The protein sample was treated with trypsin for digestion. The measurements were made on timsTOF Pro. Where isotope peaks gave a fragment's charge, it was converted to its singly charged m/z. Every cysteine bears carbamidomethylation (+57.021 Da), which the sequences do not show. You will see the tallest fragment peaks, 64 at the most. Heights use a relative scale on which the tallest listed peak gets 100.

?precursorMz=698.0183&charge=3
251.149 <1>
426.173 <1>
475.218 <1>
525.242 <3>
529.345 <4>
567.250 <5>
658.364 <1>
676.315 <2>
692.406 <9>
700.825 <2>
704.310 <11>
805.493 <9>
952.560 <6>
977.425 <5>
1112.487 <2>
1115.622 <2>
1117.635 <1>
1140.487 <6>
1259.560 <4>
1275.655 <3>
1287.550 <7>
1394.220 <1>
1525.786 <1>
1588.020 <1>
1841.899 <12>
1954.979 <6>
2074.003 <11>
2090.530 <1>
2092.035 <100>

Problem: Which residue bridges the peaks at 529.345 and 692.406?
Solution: It works out to 163.061, which fits tyrosine (Y) (residue mass 163.063).

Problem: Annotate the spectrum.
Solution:
y4: 529.345
y5 +Y: 692.406
y6 +L: 805.493
y7 +F: 952.560
y8 +Y: 1115.622
y9 +C: 1275.655
y11 +HI: 1525.786
y14 +SND: 1841.899
y15 +L: 1954.979
b2 +HL: 251.149
b5 +SND: 567.250
b6 +H: 704.310
b8 +IC: 977.425
b9 +Y: 1140.487
b10 +F: 1287.550
b11++ +L: 700.825
a6: 676.315
a9: 1112.487
a10: 1259.560
precursor: 2092.035

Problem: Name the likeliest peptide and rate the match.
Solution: HLSNDHICYFLYQILR [0.99]

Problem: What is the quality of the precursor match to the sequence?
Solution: From the calculated m/z, 698.0193, an error of -1.4 ppm follows.

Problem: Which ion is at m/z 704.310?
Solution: At m/z 704.310: b6, corresponding to the first 6 residues (HLSNDH), charge 1+.

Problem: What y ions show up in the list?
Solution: y4, y5, y6, y7, y8, y9, y11, y14 and y15.

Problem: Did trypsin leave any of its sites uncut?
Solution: Missed sites: 0.